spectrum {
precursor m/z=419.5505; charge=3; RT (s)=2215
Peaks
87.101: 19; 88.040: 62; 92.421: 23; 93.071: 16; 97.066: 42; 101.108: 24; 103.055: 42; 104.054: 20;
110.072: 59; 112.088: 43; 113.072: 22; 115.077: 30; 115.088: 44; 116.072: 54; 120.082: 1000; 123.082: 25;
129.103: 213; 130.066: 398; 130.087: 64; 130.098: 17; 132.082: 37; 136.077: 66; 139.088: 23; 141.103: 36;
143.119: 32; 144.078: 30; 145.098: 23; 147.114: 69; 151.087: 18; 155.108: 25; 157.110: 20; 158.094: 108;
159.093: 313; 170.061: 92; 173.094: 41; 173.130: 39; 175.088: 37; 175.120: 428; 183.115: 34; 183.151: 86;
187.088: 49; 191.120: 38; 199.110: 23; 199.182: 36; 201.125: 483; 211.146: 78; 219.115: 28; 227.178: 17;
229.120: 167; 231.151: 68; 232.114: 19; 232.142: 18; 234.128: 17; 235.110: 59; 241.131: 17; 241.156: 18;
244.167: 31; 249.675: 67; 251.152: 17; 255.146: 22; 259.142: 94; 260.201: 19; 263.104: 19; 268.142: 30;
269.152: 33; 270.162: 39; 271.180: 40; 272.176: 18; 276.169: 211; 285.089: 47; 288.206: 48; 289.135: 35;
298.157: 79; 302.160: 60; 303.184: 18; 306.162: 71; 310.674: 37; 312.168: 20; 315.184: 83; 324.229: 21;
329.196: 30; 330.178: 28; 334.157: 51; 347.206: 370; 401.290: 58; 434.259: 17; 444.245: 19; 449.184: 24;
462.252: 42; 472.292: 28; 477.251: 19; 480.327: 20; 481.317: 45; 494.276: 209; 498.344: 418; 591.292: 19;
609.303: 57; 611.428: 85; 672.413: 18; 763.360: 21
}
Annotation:
175.120,y1 +R
276.169,y2 +T
347.206,y3 +A
494.276,y4 +F
609.303,y5 +D
315.184,b2 +KW
158.094,b2++
462.252,b3 +F
763.360,b5 +WD
157.110,y1-H2O
259.142,y2-NH3
329.196,y3-H2O
330.178,y3-NH3
477.251,y4-NH3
591.292,y5-H2O
298.157,b2-NH3
444.245,b3-H2O
101.108,a1
434.259,a3
145.098,int. AT-CO
173.094,int. AT
191.120,int. FA-CO
219.115,int. FA
235.110,int. DF-CO
263.104,int. DF
306.162,int. WF-CO
334.157,int. WF
449.184,int. FWD
88.040,D immonium
112.088,R-NH3 immonium
120.082,F immonium
159.093,W immonium
Shortlist: {"KWFWDFATR": 0.99}
Elemental formula: C63H81N15O13
Error: +12.6 ppm
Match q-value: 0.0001
Protein match: Hemopexin (Hpx, P20059)
Residues: 166-174
Organism: Rattus norvegicus
Observed mass: 1255.630 Da
Order not shown by the fragments: K1-W2

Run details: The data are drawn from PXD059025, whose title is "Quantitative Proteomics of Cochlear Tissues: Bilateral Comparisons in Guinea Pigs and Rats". Organisms in this study: Rattus norvegicus and Cavia porcellus. Conditions of this sample: run type: fraction series; material: cochlea (whole tissue); health: healthy; extract: SDS-PAGE in-gel trypsin digest; fraction: gel slice 4. Digestion of the proteins employed trypsin. Fragmentation was carried out by HCD, with Q Exactive as the instrument.